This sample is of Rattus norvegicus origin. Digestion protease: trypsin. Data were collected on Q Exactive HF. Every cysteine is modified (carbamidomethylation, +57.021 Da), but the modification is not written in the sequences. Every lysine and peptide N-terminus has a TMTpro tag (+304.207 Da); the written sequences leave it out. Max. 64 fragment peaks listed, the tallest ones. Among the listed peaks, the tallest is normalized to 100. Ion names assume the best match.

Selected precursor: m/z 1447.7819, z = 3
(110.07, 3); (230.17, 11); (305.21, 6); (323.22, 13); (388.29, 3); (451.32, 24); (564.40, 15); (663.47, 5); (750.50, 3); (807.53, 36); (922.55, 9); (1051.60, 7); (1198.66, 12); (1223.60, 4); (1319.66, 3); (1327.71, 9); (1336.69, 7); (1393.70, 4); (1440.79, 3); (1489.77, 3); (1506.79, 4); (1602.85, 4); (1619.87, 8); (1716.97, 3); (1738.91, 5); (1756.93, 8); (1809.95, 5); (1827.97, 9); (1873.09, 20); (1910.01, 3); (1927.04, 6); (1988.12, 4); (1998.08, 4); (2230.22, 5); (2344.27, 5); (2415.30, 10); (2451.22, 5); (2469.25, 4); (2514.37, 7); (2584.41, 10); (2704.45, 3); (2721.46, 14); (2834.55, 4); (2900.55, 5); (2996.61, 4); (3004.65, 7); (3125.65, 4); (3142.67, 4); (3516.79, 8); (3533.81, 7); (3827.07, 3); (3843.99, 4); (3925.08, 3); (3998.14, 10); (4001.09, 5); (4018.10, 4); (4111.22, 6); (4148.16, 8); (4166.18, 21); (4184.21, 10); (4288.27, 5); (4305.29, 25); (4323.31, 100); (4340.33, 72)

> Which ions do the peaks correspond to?
y1 = 451.32; y2 = 564.40; y3 = 663.47; y4 = 750.50; y5 = 807.53; y6 = 922.55; y7 = 1051.60; y8 = 1198.66; y9 = 1327.71; y10 = 1440.79; y11 = 1873.09; y12 = 1988.12; y14 = 2230.22; y15 = 2344.27; y16 = 2415.30; y17 = 2514.37; b9 = 1223.60; b10 = 1336.69; b11 = 1393.70; b12 = 1506.79; b13 = 1619.87; b14 = 1756.93; b15 = 1827.97; b16 = 1927.04; b17 = 1998.08; b21 = 2469.25; y19-H2O = 2704.45; b10-NH3 = 1319.66; b12-NH3 = 1489.77; b13-NH3 = 1602.85; b14-H2O = 1738.91; b15-H2O = 1809.95; b16-NH3 = 1910.01; b21-H2O = 2451.22; b23-H2O = 2996.61; b24-H2O = 3125.65; b27-H2O = 3516.79; immonium H = 110.07; cleaved tag = 305.21

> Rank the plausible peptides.
1. QTIGNSCGTIGLIHAVANNQDKLEFEDGSVLK, 0.99